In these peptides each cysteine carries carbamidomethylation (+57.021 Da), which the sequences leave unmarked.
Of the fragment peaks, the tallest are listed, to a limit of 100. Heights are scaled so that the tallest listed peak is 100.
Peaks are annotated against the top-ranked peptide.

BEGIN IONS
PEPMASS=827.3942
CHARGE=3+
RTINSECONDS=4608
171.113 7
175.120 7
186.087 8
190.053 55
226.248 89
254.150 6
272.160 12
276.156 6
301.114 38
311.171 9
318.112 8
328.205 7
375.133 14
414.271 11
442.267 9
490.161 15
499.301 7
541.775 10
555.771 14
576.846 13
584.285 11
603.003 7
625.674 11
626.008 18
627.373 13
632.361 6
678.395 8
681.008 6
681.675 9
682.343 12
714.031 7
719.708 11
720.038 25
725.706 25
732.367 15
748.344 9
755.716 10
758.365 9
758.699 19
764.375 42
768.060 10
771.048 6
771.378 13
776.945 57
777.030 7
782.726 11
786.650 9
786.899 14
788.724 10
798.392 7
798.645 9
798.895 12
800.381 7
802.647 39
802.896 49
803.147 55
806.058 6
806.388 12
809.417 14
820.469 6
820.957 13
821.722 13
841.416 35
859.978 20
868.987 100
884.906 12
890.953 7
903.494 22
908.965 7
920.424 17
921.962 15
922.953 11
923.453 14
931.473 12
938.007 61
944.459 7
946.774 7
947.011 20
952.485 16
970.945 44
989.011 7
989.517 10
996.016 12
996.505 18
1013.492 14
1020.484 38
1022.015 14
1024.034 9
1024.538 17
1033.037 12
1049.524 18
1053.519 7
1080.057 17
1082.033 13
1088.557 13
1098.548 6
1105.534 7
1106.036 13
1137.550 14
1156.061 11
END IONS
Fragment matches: y1 +R at 175.120, y4 +PIN at 499.301, y5++ +R at 328.205, y10++ at 576.846, y11++ +T at 627.373, y14++ +PTT at 776.945, y15++ +S at 820.469, y16++ +P at 868.987, y17++ +S(+79.97) at 952.485, y18++ +S at 996.016, y19++ +D at 1053.519, y20++ +G at 1082.033, y21+++ +Q at 764.375, b1 +(+42.01)-M(+15.99) at 190.053, b2 +Q at 318.112, b3 +G at 375.133, b4 +D at 490.161, y16-H2O++ at 859.978, y17-H3PO4++ at 903.494, y18-H3PO4++ at 947.011, y20-H3PO4++ at 1033.037, y21-NH3++ at 1137.550, p-CH4SO+++ at 806.058, p-NH3+++ at 821.722, internal-QGD at 301.114, p-CH4SO+++ isotope at 806.388
Peptide: (+42.01)-M(+15.99)QGDSS(+79.97)PSPTTTSSPLIRPINR
P(correct): 75%
Also possible: (+42.01)-M(+15.99)QGDSSPS(+79.97)PTTTSSPLIRPINR (10%)
Neutral mass: 2479.161 Da

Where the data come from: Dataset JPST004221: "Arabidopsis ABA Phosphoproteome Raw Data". Species: Arabidopsis thaliana. Phosphopeptides enriched by HAMMOC (hydroxy acid-modified metal oxide chromatography); label-free quantification by data-dependent acquisition on a Q Exactive. Recorded for this sample: strain: Col-0; genotype: wild type; material: root; treatment: abscisic acid (ABA); dose: 50 µM; time: 0 min; extract: phosphopeptide enrichment (HAMMOC). Peptides were produced with trypsin as the protease. Mass spectrometer: Q Exactive. Fragmentation method: HCD.